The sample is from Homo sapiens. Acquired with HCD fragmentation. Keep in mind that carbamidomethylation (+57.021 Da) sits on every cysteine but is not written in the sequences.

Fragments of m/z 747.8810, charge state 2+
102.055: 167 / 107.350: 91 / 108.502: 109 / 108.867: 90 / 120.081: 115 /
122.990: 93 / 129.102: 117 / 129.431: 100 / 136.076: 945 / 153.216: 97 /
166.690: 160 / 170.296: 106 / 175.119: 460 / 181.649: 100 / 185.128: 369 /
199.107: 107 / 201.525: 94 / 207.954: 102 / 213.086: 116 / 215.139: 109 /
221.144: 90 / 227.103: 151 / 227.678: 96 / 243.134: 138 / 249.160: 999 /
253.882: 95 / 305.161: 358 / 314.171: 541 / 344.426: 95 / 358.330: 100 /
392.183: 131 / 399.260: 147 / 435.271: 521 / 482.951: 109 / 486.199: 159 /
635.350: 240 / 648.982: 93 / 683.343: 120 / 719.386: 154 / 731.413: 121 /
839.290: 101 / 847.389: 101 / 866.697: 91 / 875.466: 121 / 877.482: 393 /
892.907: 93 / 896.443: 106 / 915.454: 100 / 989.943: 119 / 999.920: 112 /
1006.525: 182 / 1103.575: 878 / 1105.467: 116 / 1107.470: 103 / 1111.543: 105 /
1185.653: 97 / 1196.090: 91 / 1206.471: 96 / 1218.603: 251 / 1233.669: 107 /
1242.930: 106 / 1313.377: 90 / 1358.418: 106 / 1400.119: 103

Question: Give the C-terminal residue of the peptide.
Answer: Arginine, R.

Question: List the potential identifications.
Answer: YIDPEELAEIFR 0.99

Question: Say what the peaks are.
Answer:
102.055 → imm E
120.081 → imm F
136.076 → imm Y
175.119 → y1
185.128 → int(LA)
199.107 → int(PE-28)
213.086 → int(DP)
215.139 → int(EL-28)
227.103 → int(PE)
243.134 → int(EL)
249.160 → a2
305.161 → y2-17
314.171 → int(ELA)
392.183 → b3
435.271 → y3
635.350 → y5
731.413 → y6-17
877.482 → y7
1006.525 → y8
1103.575 → y9
1218.603 → y10

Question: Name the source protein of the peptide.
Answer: Troponin C, skeletal muscle (TNNC2, P02585), residues 110 to 121.

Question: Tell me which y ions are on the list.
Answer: y1, y3, y5, y7, y8, y9 and y10.

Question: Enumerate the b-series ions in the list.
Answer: b3.

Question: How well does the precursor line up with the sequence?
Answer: The error is +4.8 ppm, given a calculated m/z of 747.8774.